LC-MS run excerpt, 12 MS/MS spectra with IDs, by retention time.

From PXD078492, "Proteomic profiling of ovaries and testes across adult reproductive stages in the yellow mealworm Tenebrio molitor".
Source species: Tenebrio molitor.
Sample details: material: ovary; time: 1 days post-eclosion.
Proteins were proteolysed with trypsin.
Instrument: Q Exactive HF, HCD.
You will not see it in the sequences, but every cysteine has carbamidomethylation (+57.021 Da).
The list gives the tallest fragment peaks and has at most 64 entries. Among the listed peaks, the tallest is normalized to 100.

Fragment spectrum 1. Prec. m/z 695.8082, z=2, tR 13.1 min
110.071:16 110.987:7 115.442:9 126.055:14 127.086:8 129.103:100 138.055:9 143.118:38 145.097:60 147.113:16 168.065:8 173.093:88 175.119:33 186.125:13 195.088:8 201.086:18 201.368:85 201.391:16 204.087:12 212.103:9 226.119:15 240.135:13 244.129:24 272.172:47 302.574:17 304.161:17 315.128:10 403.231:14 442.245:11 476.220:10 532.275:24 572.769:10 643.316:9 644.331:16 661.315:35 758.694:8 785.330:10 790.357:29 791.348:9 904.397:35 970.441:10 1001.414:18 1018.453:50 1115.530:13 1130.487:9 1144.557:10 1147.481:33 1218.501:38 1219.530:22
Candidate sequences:
1. TAAENNEEEVER, near certain, 99%
Theoretical neutral mass: 1389.6008 Da; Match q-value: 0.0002
Labelled peaks: [(175.119, "y1"), (304.161, "y2"), (403.231, "y3"), (532.275, "y4"), (661.315, "y5"), (790.357, "y6"), (904.397, "y7"), (1018.453, "y8"), (1147.481, "y9"), (173.093, "b2"), (244.129, "b3"), (1001.414, "y8-NH3"), (226.119, "b3-H2O"), (145.097, "a2"), (201.086, "AE internal"), (315.128, "AEN internal")]

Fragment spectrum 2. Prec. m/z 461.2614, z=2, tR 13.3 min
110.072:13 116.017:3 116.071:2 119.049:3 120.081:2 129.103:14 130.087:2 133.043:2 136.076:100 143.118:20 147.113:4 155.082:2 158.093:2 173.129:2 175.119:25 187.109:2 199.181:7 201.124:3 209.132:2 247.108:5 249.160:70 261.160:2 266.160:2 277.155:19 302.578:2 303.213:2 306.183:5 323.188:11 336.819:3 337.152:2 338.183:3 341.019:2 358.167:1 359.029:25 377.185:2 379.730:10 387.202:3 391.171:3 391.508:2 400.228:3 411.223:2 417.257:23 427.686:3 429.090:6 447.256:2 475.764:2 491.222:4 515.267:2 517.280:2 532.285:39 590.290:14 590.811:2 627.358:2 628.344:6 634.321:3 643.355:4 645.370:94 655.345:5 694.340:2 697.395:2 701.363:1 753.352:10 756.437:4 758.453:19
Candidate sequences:
1. YLIDNKR, near certain, 99%
Theoretical neutral mass: 920.5080 Da; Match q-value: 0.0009
Labelled peaks: [(175.119, "y1"), (303.213, "y2"), (417.257, "y3"), (532.285, "y4"), (645.370, "y5"), (323.188, "y5^2"), (758.453, "y6"), (379.730, "y6^2"), (277.155, "b2"), (158.093, "y1-NH3"), (400.228, "y3-NH3"), (627.358, "y5-H2O"), (628.344, "y5-NH3"), (249.160, "a2"), (136.076, "immonium Y")]

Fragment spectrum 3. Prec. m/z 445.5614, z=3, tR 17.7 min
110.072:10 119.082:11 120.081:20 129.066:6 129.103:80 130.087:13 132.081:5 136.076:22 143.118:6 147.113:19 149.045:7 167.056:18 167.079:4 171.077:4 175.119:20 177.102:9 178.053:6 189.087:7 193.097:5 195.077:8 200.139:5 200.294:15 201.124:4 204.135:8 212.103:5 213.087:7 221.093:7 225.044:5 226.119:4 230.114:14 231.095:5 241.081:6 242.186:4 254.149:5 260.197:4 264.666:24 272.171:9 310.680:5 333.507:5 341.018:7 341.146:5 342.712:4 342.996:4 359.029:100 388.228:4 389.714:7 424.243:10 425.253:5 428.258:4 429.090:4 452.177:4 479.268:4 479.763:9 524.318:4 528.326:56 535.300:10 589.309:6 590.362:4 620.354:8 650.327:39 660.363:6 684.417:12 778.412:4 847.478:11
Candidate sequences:
1. EETQYGVPQKR, very likely, 90%
Theoretical neutral mass: 1333.6626 Da; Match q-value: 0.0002
Labelled peaks: [(175.119, "y1"), (528.326, "y4"), (264.666, "y4^2"), (684.417, "y6"), (342.712, "y6^2"), (847.478, "y7"), (424.243, "y7^2"), (479.763, "y8-NH3^2"), (241.081, "b2-H2O"), (231.095, "a2"), (254.149, "GVP internal"), (136.076, "immonium Y")]

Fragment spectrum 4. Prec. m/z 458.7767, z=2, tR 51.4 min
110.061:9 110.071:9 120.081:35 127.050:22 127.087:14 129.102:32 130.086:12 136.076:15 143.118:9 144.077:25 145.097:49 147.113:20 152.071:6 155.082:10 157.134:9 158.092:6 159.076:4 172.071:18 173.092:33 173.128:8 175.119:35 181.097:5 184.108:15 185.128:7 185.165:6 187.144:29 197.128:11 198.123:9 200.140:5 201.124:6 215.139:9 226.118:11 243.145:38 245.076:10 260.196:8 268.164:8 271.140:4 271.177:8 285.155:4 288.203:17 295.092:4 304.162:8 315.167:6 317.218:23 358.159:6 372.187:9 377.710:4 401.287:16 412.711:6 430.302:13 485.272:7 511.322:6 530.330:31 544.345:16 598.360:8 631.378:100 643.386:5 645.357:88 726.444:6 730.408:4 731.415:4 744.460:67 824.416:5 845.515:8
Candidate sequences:
1. ATLSNLGLK, near certain, 99%
Theoretical neutral mass: 915.5389 Da; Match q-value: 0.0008
Labelled peaks: [(147.113, "y1"), (260.196, "y2"), (317.218, "y3"), (430.302, "y4"), (544.345, "y5"), (631.378, "y6"), (744.460, "y7"), (845.515, "y8"), (173.092, "b2"), (129.102, "y1-H2O"), (130.086, "y1-NH3"), (155.082, "b2-H2O"), (268.164, "b3-H2O"), (145.097, "a2"), (285.155, "NLG internal"), (315.167, "LSN internal"), (372.187, "SNLG internal")]

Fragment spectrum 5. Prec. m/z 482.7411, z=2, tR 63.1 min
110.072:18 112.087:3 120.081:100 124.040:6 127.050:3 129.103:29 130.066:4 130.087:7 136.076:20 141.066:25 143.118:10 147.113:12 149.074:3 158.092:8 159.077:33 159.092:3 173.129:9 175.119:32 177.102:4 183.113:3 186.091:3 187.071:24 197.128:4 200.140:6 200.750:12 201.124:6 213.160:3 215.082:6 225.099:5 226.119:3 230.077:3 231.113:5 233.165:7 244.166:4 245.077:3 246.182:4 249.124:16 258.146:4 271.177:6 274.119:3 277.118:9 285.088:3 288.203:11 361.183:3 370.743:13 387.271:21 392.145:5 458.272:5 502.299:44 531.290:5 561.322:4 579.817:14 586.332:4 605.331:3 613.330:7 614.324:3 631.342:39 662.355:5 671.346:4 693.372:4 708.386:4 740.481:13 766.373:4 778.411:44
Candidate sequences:
1. GEFEDVLR, near certain, 99%
Theoretical neutral mass: 963.4662 Da; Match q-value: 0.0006
Labelled peaks: [(175.119, "y1"), (288.203, "y2"), (387.271, "y3"), (502.299, "y4"), (631.342, "y5"), (778.411, "y6"), (187.071, "b2"), (158.092, "y1-NH3"), (271.177, "y2-NH3"), (613.330, "y5-H2O"), (159.077, "a2"), (213.160, "VL internal"), (245.077, "ED internal"), (249.124, "EF-CO internal"), (277.118, "EF internal"), (392.145, "FED internal"), (112.087, "immonium R-NH3"), (120.081, "immonium F")]

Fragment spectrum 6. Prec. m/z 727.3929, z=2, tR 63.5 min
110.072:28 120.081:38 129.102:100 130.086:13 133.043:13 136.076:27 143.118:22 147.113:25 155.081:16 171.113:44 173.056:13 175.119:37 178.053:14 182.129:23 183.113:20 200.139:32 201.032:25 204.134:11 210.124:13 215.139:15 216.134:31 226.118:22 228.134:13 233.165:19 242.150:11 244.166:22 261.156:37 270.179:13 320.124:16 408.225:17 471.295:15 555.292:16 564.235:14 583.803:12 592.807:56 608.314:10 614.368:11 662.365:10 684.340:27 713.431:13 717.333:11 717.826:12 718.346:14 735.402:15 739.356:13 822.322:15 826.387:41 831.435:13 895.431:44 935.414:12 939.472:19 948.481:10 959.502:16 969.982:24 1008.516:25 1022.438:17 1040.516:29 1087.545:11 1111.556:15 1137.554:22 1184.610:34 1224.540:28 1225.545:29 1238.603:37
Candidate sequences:
1. AVVPGAGAFEVTAHK, very likely, 90%
Theoretical neutral mass: 1452.7725 Da; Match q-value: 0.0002
Labelled peaks: [(147.113, "y1"), (831.435, "y7"), (959.502, "y9"), (1087.545, "y11"), (1184.610, "y12"), (592.807, "y12^2"), (171.113, "b2"), (270.179, "b3"), (129.102, "y1-H2O"), (130.086, "y1-NH3"), (583.803, "y12-H2O^2"), (143.118, "a2"), (226.118, "PGA internal"), (110.072, "immonium H"), (120.081, "immonium F")]
Likely also present: AGAGSATLSMAYAGAR (2+), giving y1 175.119, y6 608.314, y7 739.356, y8 826.387, y9 939.472, y10 1040.516, y11 1111.556

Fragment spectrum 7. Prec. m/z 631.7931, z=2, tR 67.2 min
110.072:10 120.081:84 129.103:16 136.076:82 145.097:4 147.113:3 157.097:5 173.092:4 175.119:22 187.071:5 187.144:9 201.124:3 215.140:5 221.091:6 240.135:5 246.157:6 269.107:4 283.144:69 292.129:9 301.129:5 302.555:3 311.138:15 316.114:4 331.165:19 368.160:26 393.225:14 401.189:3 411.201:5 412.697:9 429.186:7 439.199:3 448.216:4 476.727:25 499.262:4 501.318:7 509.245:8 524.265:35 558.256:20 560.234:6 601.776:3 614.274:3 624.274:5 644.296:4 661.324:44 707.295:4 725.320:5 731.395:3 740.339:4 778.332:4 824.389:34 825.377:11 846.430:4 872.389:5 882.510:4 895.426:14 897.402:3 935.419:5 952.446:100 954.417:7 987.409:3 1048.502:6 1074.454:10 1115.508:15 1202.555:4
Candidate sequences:
1. FYGAYHMFAR, near certain, 99%
Theoretical neutral mass: 1261.5702 Da; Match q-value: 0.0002
Labelled peaks: [(175.119, "y1"), (246.157, "y2"), (393.225, "y3"), (524.265, "y4"), (661.324, "y5"), (331.165, "y5^2"), (824.389, "y6"), (412.697, "y6^2"), (895.426, "y7"), (448.216, "y7^2"), (952.446, "y8"), (476.727, "y8^2"), (1115.508, "y9"), (558.256, "y9^2"), (311.138, "b2"), (368.160, "b3"), (439.199, "b4"), (644.296, "y5-NH3"), (935.419, "y8-NH3"), (283.144, "a2"), (411.201, "a4"), (221.091, "YG internal"), (269.107, "HM internal"), (292.129, "YGA internal"), (301.129, "YH internal"), (429.186, "GAYH internal"), (110.072, "immonium H"), (120.081, "immonium F"), (136.076, "immonium Y")]

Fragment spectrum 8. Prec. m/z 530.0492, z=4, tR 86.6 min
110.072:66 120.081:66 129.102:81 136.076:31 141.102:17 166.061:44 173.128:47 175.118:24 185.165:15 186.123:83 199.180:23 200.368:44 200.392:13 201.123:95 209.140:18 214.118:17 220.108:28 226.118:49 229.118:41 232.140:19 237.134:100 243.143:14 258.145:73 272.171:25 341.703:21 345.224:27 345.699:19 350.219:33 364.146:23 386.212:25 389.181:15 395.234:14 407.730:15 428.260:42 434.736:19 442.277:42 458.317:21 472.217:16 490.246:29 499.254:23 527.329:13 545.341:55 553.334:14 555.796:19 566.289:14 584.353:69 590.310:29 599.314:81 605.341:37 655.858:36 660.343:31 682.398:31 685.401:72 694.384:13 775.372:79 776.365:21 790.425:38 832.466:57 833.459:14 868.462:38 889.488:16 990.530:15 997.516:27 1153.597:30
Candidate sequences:
1. VHITDKLISLEGEHSIIGR, near certain, 99%
Theoretical neutral mass: 2116.1641 Da; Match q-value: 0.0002
Labelled peaks: [(175.118, "y1"), (232.140, "y2"), (345.224, "y3"), (545.341, "y5"), (682.398, "y6"), (341.703, "y6^2"), (868.462, "y8"), (434.736, "y8^2"), (997.516, "y9"), (499.254, "y9^2"), (555.796, "y10^2"), (599.314, "y11^2"), (655.858, "y12^2"), (237.134, "b2"), (350.219, "b3"), (566.289, "b5"), (694.384, "b6"), (527.329, "y5-H2O"), (490.246, "y9-H2O^2"), (590.310, "y11-H2O^2"), (395.234, "b7-H2O^2"), (209.140, "a2"), (110.072, "immonium H")]

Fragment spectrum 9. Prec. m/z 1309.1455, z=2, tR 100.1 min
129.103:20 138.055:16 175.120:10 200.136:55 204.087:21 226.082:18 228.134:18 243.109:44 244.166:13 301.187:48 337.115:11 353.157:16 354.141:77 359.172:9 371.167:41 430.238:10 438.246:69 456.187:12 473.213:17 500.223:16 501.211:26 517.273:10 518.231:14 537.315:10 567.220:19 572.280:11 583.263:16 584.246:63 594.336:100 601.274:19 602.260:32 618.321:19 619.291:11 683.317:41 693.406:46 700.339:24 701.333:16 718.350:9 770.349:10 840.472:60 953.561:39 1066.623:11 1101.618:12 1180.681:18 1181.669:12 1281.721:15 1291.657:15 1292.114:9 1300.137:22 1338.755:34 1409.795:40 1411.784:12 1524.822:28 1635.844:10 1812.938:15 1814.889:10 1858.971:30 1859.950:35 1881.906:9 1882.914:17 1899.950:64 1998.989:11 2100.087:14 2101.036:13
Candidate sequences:
1. QNQFTVSCQDAGTNILFVGVHGPK, near certain, 99%
Theoretical neutral mass: 2616.2755 Da; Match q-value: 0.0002
Labelled peaks: [(244.166, "y2"), (301.187, "y3"), (438.246, "y4"), (537.315, "y5"), (594.336, "y6"), (693.406, "y7"), (840.472, "y8"), (953.561, "y9"), (1066.623, "y10"), (1180.681, "y11"), (1281.721, "y12"), (1338.755, "y13"), (1409.795, "y14"), (1524.822, "y15"), (1812.938, "y17"), (1899.950, "y18"), (1998.989, "y19"), (2100.087, "y20"), (243.109, "b2"), (371.167, "b3"), (518.231, "b4"), (619.291, "b5"), (718.350, "b6"), (129.103, "y1-H2O"), (1635.844, "y16-NH3"), (1881.906, "y18-H2O"), (1882.914, "y18-NH3"), (226.082, "b2-NH3"), (353.157, "b3-H2O"), (354.141, "b3-NH3"), (500.223, "b4-H2O"), (501.211, "b4-NH3"), (601.274, "b5-H2O"), (602.260, "b5-NH3"), (700.339, "b6-H2O"), (701.333, "b6-NH3"), (1300.137, "precursor-H2O^2"), (228.134, "NI internal")]

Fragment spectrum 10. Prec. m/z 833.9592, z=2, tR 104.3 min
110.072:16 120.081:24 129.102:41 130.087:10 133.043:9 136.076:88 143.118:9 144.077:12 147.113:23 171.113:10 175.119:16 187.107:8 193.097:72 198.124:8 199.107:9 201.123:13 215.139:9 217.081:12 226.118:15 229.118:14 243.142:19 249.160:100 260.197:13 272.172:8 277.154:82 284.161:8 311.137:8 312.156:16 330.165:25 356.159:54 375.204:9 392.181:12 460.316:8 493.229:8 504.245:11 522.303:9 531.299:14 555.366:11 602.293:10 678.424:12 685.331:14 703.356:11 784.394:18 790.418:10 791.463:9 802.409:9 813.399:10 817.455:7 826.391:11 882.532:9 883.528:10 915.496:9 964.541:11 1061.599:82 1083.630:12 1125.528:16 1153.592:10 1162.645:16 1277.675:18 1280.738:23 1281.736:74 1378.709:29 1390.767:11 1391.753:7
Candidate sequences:
1. LYLDTPGTQFATVIK, near certain, 99%
Theoretical neutral mass: 1665.8978 Da; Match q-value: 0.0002
Labelled peaks: [(147.113, "y1"), (260.197, "y2"), (460.316, "y4"), (678.424, "y6"), (964.541, "y9"), (1061.599, "y10"), (531.299, "y10^2"), (1162.645, "y11"), (1277.675, "y12"), (1390.767, "y13"), (277.154, "b2"), (703.356, "b6"), (129.102, "y1-H2O"), (130.087, "y1-NH3"), (522.303, "y10-H2O^2"), (249.160, "a2"), (171.113, "TP-CO internal"), (199.107, "TP internal"), (201.123, "TV internal"), (217.081, "DT internal"), (229.118, "LD internal"), (312.156, "LDT-H2O internal"), (330.165, "LDT internal"), (392.181, "YLD internal"), (493.229, "YLDT internal"), (602.293, "PGTQFA internal"), (120.081, "immonium F"), (136.076, "immonium Y")]

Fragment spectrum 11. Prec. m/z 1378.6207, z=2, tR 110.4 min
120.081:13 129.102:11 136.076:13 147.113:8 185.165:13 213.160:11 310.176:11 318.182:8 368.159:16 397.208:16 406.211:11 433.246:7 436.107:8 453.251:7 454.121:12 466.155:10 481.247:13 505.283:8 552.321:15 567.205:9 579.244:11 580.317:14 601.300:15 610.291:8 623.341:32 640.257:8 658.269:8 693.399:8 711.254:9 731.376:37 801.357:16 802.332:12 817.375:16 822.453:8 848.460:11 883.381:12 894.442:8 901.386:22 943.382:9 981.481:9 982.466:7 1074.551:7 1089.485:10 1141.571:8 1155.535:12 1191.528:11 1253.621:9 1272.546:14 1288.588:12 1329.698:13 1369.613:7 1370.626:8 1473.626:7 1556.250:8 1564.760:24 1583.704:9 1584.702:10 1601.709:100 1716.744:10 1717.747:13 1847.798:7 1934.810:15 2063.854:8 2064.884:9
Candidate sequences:
1. LVYGFLESMDPSEAERDSEGFSYK, near certain, 99%
Theoretical neutral mass: 2755.2323 Da; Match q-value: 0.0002
Labelled peaks: [(147.113, "y1"), (310.176, "y2"), (397.208, "y3"), (601.300, "y5"), (817.375, "y7"), (1288.588, "y11"), (1601.709, "y14"), (801.357, "y14^2"), (1716.744, "y15"), (1847.798, "y16"), (1934.810, "y17"), (2063.854, "y18"), (1272.546, "y22^2"), (213.160, "b2"), (433.246, "b4"), (580.317, "b5"), (693.399, "b6"), (822.453, "b7"), (1155.535, "b10"), (129.102, "y1-H2O"), (1583.704, "y14-H2O"), (1584.702, "y14-NH3"), (185.165, "a2"), (552.321, "a5"), (1369.613, "precursor-H2O^2"), (318.182, "GFL internal"), (368.159, "YGF internal"), (481.247, "YGFL internal"), (120.081, "immonium F"), (136.076, "immonium Y"), (1717.747, "y15 M+1")]

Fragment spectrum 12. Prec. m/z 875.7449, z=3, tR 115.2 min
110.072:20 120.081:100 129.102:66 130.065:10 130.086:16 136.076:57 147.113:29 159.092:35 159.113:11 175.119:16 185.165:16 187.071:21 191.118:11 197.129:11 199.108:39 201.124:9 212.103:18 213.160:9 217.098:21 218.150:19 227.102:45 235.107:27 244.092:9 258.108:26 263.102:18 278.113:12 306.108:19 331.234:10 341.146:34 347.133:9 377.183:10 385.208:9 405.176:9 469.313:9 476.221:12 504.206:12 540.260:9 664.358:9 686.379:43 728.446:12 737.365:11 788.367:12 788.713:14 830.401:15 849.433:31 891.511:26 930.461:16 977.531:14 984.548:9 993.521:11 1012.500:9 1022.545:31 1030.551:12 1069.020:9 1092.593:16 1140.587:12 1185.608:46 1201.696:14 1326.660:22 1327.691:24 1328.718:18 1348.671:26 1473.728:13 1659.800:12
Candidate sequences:
1. FDPENYSIWFGEYKYPEELAK, near certain, 99%
Theoretical neutral mass: 2624.2111 Da; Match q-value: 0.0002
Labelled peaks: [(147.113, "y1"), (218.150, "y2"), (331.234, "y3"), (686.379, "y6"), (849.433, "y7"), (977.531, "y8"), (1140.587, "y9"), (1326.660, "y11"), (1473.728, "y12"), (737.365, "y12^2"), (1659.800, "y13"), (830.401, "y13^2"), (930.461, "y15^2"), (1069.020, "y17^2"), (263.102, "b2"), (129.102, "y1-H2O"), (130.086, "y1-NH3"), (201.124, "y2-NH3"), (235.107, "a2"), (341.146, "PEN internal"), (504.206, "PENY internal"), (120.081, "immonium F"), (136.076, "immonium Y"), (159.092, "immonium W")]